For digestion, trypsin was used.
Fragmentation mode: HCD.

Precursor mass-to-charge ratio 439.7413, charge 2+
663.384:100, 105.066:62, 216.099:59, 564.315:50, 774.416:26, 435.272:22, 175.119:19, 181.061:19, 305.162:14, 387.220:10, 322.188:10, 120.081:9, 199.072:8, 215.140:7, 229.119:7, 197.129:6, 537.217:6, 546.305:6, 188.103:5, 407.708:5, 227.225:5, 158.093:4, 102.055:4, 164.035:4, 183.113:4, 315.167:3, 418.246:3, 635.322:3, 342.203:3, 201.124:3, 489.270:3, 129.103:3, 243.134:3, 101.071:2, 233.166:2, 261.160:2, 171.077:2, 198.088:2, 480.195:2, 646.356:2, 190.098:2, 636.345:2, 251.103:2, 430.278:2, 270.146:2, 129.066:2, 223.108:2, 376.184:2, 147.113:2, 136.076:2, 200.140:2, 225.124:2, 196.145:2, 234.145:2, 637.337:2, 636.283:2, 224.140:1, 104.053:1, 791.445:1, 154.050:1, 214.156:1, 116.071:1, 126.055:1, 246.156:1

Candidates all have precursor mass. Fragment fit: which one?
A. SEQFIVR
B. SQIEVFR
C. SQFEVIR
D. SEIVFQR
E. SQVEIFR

Final answer: E, SQVEIFR.

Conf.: 0.99
Labelled peaks: {"y1": 175.119, "y2": 322.188, "y3": 435.272, "y4": 564.315, "y5": 663.384, "y6": 791.445, "b2": 216.099, "b3": 315.167, "y1-17": 158.093, "y2-17": 305.162, "y3-17": 418.246, "y4-18": 546.305, "y5-17": 646.356, "y6-17": 774.416, "y6-18^2": 387.220, "b2-18": 198.088, "b2-17": 199.072, "a2": 188.103, "internal VE-28": 201.124, "internal EI-28": 215.140, "internal EI-18": 225.124, "internal VE": 229.119, "internal IF-28": 233.166, "internal EI": 243.134, "internal IF": 261.160, "internal VEI": 342.203, "internal VEIF": 489.270, "immonium Q": 101.071, "immonium E": 102.055, "immonium F": 120.081}